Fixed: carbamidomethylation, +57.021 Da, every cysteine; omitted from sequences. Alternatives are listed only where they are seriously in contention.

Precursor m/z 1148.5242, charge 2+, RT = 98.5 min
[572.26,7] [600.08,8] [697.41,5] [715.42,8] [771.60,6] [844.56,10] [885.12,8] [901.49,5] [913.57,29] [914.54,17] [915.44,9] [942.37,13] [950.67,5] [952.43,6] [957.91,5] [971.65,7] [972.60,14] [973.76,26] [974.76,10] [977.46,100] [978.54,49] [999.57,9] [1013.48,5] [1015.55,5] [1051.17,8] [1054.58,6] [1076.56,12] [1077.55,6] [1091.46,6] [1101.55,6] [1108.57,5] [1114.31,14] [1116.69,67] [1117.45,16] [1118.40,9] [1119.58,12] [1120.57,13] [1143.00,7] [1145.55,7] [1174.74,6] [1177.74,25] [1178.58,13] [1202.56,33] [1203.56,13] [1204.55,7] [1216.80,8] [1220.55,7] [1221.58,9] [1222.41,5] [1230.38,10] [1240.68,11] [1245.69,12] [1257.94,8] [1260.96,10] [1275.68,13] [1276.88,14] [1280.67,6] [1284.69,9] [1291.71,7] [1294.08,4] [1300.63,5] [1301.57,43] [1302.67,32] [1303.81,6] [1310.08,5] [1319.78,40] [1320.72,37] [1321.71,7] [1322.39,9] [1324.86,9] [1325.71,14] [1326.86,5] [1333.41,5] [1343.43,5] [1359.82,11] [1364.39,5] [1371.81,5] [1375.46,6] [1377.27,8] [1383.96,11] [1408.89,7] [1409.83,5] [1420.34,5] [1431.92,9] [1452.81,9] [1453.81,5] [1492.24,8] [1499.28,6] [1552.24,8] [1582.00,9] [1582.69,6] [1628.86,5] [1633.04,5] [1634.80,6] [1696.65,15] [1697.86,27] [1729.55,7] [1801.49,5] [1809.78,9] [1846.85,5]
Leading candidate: DSFHLDEQFTVPVEM(ox)MQAR
Reliability: toss-up, 60%
Close rivals: DSFHLDEQFTVPVEMM(ox)QAR [toss-up, 40%]
The fragments leave the site open.
Observed mass: 2295.034 Da
Peak identities, taking the likeliest candidate: {"572.26": "a5", "697.41": "b6-18", "715.42": "b6", "844.56": "b7", "972.60": "b8", "977.46": "y8", "978.54": "y8 13C", "1076.56": "y9", "1077.55": "y9 13C", "1101.55": "b9-18", "1119.58": "b9", "1177.74": "y10", "1178.58": "y10 13C", "1202.56": "b10-18", "1220.55": "b10", "1291.71": "a11", "1301.57": "b11-18", "1302.67": "b11-18 13C", "1319.78": "b11", "1320.72": "b11 13C", "1324.86": "y11", "1452.81": "y12", "1453.81": "y12 13C", "1582.00": "y13", "1696.65": "y14", "1809.78": "y15"}

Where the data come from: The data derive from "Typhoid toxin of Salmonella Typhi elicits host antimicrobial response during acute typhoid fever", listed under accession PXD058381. Taxon: Homo sapiens. Recorded for this sample: material: blood plasma, immunodepleted of 14 abundant proteins. Peptides were produced with trypsin as the protease. The mass spectrometer used was LTQ Orbitrap Elite, with CID as the fragmentation method. The fragment scans are low resolution (about ±0.5 m/z).